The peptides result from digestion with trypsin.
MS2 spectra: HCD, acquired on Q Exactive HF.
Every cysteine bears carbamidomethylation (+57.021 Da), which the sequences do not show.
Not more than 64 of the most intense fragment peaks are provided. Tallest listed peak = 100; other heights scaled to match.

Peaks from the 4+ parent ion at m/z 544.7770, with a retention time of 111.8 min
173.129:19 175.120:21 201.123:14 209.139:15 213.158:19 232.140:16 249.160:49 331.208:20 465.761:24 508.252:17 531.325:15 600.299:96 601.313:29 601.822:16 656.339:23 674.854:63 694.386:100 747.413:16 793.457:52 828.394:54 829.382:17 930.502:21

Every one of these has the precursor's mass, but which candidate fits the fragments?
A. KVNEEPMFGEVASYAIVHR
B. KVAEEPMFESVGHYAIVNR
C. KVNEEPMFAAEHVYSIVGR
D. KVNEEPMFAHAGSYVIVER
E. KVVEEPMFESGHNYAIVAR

It's C: KVNEEPMFAAEHVYSIVGR.

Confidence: 99%
Peak labels: 173.129 int SI-28; 175.120 y1; 201.123 int SI; 213.158 int IV; 232.140 y2; 331.208 y3; 465.761 y8^2; 531.325 y5; 600.299 b5; 601.313 y11^2; 674.854 y12^2; 694.386 y6; 793.457 y7; 828.394 b7